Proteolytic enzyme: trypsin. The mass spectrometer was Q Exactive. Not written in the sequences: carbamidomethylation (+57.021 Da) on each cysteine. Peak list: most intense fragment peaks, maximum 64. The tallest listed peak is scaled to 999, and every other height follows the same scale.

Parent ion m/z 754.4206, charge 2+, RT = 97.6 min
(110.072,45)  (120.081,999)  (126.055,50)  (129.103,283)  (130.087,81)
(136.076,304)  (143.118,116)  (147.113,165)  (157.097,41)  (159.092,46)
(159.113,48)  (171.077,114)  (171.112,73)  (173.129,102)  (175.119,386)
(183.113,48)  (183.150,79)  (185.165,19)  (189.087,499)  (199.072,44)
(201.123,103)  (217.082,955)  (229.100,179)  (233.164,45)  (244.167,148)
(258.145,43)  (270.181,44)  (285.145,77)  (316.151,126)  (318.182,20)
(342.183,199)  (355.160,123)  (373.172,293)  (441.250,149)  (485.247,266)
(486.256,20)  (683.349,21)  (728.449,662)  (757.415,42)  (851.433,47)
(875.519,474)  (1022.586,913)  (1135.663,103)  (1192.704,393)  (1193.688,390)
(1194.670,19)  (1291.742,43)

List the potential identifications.
SEVGIFFPMLVLR (confidence 99%)

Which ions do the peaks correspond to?
imm(F) (120.081), internal-VG-CO (129.103), internal-GI-CO (143.118), internal-VG (157.097), internal-GI (171.112), y1 (175.119), a2 (189.087), b2-H2O (199.072), b2 (217.082), internal-PM (229.100), internal-VGI (270.181), b3 (316.151), internal-GIF (318.182), internal-PML (342.183), b4-H2O (355.160), b4 (373.172), internal-PMLV (441.250), b5 (486.256), y6 (728.449), y7 (875.519), y8 (1022.586), y9 (1135.663)

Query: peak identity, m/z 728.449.
The peak at m/z 728.449 is assigned to y6, which represents the last 6 residues (PMLVLR), charge 1+.

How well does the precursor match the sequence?
Using the theoretical m/z of 754.4207, one obtains an error of -0.1 ppm.

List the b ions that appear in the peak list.
b2, b3, b4 and b5.